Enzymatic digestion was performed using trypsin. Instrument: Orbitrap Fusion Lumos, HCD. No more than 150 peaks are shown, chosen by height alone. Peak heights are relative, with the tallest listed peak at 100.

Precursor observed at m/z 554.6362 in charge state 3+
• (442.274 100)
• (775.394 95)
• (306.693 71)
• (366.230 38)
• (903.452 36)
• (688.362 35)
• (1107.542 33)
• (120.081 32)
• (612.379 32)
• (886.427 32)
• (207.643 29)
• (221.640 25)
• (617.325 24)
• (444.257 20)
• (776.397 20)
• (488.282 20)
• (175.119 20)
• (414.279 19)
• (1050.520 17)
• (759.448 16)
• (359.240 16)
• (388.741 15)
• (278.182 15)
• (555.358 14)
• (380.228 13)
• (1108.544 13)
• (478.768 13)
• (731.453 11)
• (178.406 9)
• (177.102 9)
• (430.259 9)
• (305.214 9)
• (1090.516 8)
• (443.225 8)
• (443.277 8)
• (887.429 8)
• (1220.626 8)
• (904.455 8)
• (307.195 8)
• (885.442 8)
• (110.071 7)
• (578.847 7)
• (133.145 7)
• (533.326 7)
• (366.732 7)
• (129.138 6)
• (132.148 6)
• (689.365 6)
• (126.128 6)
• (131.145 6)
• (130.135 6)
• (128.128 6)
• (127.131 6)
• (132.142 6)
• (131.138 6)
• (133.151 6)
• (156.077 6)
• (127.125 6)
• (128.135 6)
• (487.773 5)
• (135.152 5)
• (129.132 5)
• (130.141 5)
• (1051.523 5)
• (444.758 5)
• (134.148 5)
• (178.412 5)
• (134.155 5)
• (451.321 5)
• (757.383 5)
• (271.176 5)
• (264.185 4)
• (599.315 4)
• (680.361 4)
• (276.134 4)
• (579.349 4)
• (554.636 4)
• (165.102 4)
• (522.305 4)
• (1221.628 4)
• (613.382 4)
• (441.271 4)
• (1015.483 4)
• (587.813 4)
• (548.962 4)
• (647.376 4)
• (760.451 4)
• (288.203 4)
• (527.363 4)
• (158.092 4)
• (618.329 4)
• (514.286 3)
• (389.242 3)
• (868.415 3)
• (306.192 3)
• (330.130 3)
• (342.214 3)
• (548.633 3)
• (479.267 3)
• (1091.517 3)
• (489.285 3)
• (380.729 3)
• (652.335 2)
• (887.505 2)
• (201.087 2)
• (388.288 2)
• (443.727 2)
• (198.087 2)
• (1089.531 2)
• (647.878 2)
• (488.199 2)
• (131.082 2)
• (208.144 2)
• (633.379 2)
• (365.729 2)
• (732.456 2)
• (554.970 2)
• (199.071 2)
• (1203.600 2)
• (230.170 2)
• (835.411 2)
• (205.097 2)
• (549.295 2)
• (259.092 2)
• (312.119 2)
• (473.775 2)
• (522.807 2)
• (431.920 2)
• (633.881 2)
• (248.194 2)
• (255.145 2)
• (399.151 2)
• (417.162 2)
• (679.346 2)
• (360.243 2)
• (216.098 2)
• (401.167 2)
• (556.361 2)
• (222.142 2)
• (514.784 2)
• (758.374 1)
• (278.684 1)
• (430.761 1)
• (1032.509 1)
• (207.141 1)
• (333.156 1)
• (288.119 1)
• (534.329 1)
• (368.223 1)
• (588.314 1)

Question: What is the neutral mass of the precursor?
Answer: The value is 1660.887 Da, the product of (m/z − 1.00728) and 3.

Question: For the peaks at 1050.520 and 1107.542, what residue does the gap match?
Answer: The difference is 57.022, which corresponds to glycine (G), residue mass 57.021.

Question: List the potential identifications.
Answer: {"[TMTpro]-HLGFQSAEEALR": "99%"}

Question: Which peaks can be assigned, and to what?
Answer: b1 (442.274); y7 (775.394); b3 2+ (306.693); y8 (903.452); y6 (688.362); y10 (1107.542); imm F (120.081); b3 (612.379); y8-NH3 (886.427); b1 2+ (221.640); y5 (617.325); b5 2+ (444.257); y7 13C (776.397); y4 (488.282); y1 (175.119); a1 (414.279); y9 (1050.520); b4 (759.448); y3 (359.240); b2 2+ (278.182); b4 2+ (380.228); y10 13C (1108.544); b6-H2O 2+ (478.768); a4 (731.453); int. GF-CO (177.102); intact tag (305.214); y10-NH3 (1090.516); y8-H2O 2+ (443.225); b1 13C (443.277); y8-NH3 13C (887.429); y11 (1220.626); y8 13C (904.455); b3 2+ 13C (307.195); y8-H2O (885.442); imm H (110.071); reporter (133.145); reporter (129.138); reporter (132.148); y6 13C (689.365); reporter (126.128); reporter (131.145); reporter (130.135); reporter (128.128); reporter (127.131); reporter (132.142); reporter (131.138); reporter (133.151); reporter (127.125); reporter (128.135); b6 2+ (487.773); reporter (135.152); reporter (129.132); reporter (130.141); y9 13C (1051.523); b5 2+ 13C (444.758); reporter (134.148); reporter (134.155); y7-H2O (757.383); y2-NH3 (271.176); y5-H2O (599.315); int. FQ (276.134); precursor 3+ (554.636); y11 13C (1221.628); b3 13C (613.382); b8 2+ (587.813); precursor-NH3 3+ (548.962); b4 13C (760.451); y2 (288.203); a2 (527.363); y1-NH3 (158.092); y5 13C (618.329); b7-H2O 2+ (514.286); int. AEE (330.130); y3-NH3 (342.214); precursor-H2O 3+ (548.633); b6-H2O 2+ 13C (479.267); y10-NH3 13C (1091.517); y4 13C (489.285); b4 2+ 13C (380.729); b9 2+ (652.335); b5 (887.505); int. AE (201.087); y8-H2O 2+ 13C (443.727); int. QS-H2O (198.087); y10-H2O (1089.531); a4 13C (732.456); precursor 3+ 13C (554.970); y11-NH3 (1203.600); int. GF (205.097); precursor-NH3 3+ 13C (549.295); int. EE (259.092); int. AEE-H2O (312.119); int. SAEE (417.162); y3 13C (360.243); int. QS (216.098); int. AEEA (401.167); b1 2+ 13C (222.142); b7-H2O 2+ 13C (514.784); y7-NH3 (758.374); b2 2+ 13C (278.684); y9-H2O (1032.509); int. GFQ (333.156); int. SAE (288.119); b8 2+ 13C (588.314)

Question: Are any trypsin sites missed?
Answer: Zero.

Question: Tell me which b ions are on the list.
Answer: b1, b2, b3, b4, b5, b6, b8 and b9.

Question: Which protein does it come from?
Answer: Ketohexokinase (KHK, P50053), residues 198 to 209.